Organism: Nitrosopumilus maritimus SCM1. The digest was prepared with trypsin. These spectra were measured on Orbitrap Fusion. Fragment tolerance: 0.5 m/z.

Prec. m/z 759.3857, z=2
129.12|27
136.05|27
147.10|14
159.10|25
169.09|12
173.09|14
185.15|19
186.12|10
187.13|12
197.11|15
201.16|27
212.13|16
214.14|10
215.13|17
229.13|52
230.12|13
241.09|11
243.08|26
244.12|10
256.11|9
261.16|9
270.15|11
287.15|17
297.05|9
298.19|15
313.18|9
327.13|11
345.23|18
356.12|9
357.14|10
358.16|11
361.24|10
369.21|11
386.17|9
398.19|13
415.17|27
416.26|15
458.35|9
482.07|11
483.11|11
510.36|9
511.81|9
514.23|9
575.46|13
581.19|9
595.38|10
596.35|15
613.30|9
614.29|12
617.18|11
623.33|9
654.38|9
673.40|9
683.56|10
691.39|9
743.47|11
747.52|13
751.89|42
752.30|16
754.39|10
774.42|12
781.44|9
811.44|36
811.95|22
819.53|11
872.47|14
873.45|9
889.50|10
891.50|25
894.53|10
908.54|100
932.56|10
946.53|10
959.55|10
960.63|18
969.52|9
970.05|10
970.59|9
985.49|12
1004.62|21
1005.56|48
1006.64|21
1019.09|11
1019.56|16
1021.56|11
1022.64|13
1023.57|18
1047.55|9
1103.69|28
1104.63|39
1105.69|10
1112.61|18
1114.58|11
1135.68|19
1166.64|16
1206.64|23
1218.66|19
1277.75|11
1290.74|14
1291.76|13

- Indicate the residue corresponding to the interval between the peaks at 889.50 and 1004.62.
  It works out to 115.12, which fits aspartate (D) (residue mass 115.03).

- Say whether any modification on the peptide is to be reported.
  No modification to report.

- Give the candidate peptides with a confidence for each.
  1. NNWVDAAGDTITLK, 99%

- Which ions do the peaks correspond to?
  y1 at 147.10, y3 at 361.24, y5 at 575.46, y7 at 747.52, y9 at 889.50, y10 at 1004.62, y11 at 1103.69, b2 at 229.13, b3 at 415.17, b4 at 514.23, y1-18 at 129.12, y6-17 at 673.40, b2-17 at 212.13, b3-17 at 398.19, b7-17 at 754.39, b8-17 at 811.44, a2 at 201.16, imm W at 159.10

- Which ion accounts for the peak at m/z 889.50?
  The peak at m/z 889.50 is y9: the last 9 residues (AAGDTITLK), charge 1+.

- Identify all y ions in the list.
  y1, y3, y5, y7, y9, y10 and y11.

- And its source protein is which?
  phenylalanine--tRNA ligase (Nmar_1489, A9A4T1), residues 112 to 125.